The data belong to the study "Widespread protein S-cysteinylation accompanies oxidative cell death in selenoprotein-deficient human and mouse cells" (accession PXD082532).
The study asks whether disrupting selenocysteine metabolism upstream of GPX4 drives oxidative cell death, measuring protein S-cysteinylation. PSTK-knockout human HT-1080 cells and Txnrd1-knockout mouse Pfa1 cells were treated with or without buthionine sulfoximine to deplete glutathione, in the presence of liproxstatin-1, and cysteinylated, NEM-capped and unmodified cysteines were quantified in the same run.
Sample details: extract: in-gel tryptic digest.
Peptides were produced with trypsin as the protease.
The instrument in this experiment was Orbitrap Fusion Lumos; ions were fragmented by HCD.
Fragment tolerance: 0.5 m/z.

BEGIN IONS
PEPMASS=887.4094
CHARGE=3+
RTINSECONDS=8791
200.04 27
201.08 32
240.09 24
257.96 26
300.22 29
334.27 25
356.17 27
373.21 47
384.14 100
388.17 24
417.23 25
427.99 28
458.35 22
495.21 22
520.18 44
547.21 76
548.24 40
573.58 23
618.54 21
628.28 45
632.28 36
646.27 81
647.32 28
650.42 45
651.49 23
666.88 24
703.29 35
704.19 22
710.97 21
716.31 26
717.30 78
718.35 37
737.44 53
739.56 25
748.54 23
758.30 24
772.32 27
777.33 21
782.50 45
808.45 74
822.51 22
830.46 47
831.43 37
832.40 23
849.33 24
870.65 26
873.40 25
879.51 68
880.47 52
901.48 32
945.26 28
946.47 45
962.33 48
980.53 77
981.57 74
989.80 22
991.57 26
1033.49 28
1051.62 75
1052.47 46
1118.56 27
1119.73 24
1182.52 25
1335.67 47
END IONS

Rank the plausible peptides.
- [Acetyl]-LC[Nethylmaleimide]YVALDFEQEMATAASSSSLEK (90%)

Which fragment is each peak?
- y6, 650.42
- y7, 737.44
- y8, 808.45
- y9, 879.51
- y10, 980.53
- y11, 1051.62
- y12, 1182.52
- b2, 384.14
- b3, 547.21
- b4, 646.27
- b5, 717.30
- b6, 830.46
- b16++, 962.33
- y4-H2O, 458.35
- b4-H2O, 628.28
- a2, 356.17
- b4 iso1, 647.32
- y6 iso1, 651.49
- b5 iso1, 718.35
- y11 iso1, 1052.47